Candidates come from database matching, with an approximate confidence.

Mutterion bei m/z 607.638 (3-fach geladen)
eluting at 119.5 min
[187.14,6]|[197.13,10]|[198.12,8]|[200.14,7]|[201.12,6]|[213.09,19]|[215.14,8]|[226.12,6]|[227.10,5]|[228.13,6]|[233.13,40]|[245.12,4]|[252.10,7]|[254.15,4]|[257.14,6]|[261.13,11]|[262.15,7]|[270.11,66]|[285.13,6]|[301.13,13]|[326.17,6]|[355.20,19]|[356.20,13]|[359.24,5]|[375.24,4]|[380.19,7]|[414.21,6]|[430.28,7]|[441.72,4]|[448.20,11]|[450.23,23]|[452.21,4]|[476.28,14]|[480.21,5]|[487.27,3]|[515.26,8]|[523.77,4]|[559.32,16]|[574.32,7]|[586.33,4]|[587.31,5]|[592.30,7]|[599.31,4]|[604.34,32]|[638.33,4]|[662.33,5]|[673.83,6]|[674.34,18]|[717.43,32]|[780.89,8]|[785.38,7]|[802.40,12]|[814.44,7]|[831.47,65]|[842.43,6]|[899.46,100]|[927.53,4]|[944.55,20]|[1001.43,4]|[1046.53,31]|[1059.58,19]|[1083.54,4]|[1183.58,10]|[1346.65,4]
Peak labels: 359.24: y3 | 430.28: y4 | 559.32: y5 | 674.34: y6 | 802.40: y7 | 899.46: y8 | 450.23: y8++ | 1046.53: y9 | 523.77: y9++ | 1183.58: y10 | 592.30: y10++ | 1346.65: y11 | 673.83: y11++ | 780.89: y13++ | 261.13: b2 | 638.33: b5 | 785.38: y7-NH3 | 441.72: y8-NH3++ | 197.13: b2-CH4SO | 574.32: b5-CH4SO | 233.13: a2 | 414.21: int IYH | 448.20: int YHF | 515.26: int TIYH
Peptide matches:
1) M[Oxidation]LTIYHFPQDEAALR 0.99
Modified residues: oxidation on M1; Calculated monoisotopic mass: 1819.8927 Da; Backbone bonds with an ion: 10 of 14; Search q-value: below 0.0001; Organism: Chlorobaculum tepidum; Residues the ladder does not order: M1-L2, T3-I4, A13-R15

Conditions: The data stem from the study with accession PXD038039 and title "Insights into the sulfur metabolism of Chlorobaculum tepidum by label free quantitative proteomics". Sample from Chlorobaculum tepidum TLS. Lysis in S-TRAP buffer, TCEP/IAA, S-TRAP digestion, C18 desalting; nanoLC (C18, 45 min gradient for globules, 180 min for cells) on Orbitrap Fusion Lumos, DDA, HCD. Recorded for this sample: material: whole cell lysate; time: 20 hours post incubation. Protein cleavage by trypsin. Fragmentation type: HCD.